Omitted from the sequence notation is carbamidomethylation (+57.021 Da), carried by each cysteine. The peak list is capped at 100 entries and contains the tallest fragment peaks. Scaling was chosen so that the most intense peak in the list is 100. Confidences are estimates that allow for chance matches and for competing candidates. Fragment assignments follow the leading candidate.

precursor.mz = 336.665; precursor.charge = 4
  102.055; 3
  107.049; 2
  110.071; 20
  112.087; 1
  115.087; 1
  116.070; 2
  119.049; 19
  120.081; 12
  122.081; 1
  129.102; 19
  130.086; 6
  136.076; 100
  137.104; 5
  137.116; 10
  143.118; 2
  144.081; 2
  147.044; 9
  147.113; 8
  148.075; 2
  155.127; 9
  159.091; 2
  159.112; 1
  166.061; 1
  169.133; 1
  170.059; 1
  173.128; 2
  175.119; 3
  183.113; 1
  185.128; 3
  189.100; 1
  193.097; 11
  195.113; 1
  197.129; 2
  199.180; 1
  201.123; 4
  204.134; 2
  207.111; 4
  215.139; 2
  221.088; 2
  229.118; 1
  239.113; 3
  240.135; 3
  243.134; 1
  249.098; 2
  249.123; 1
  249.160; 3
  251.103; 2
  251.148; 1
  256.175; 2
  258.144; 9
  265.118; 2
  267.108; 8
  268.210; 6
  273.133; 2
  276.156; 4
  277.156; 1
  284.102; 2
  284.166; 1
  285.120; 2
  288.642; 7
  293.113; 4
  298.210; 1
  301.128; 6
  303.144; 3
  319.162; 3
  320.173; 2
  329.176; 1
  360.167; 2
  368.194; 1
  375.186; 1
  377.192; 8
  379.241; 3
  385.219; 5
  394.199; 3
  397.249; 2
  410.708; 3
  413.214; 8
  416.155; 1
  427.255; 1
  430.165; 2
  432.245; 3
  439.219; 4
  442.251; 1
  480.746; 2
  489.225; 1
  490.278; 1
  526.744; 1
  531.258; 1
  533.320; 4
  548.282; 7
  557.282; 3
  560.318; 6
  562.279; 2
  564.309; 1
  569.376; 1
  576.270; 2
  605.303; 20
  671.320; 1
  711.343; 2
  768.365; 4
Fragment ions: 147.113 (y_1) | 276.156 (y_2) | 413.214 (y_3) | 207.111 (y_3²⁺) | 576.270 (y_4) | 288.642 (y_4²⁺) | 480.746 (y_7²⁺) | 562.279 (y_8²⁺) | 375.186 (y_8³⁺) | 394.199 (y_9³⁺) | 221.088 (b_2) | 768.365 (b_6) | 129.102 (y_1-H2O) | 130.086 (y_1-NH3) | 258.144 (y_2-H2O) | 193.097 (a_2) | 201.123 (internal LD-CO) | 229.118 (internal LD) | 239.113 (internal HE-CO) | 249.098 (internal HE-H2O) | 267.108 (internal HE) | 273.133 (internal YH-CO) | 301.128 (internal YH) | 320.173 (internal YR) | 377.192 (internal GYR) | 385.219 (internal RLD) | 416.155 (internal DYH) | 490.278 (internal GYRL) | 548.282 (internal YRLD) | 102.055 (E immonium) | 110.071 (H immonium) | 112.087 (R-NH3 immonium) | 136.076 (Y immonium)
Best candidate: YGYRLDYHEK (very high, 99%)
Theoretical neutral mass: 1342.6306 Da | Intensity explained: 57% | Protein's organism: Homo sapiens | Order not shown by the fragments: R4-D6

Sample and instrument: Organism: Homo sapiens. Experimental condition: material: breast tumour tissue (FFPE) spiked with super-SILAC mix. Cleaved with trypsin. Dissociation method: HCD.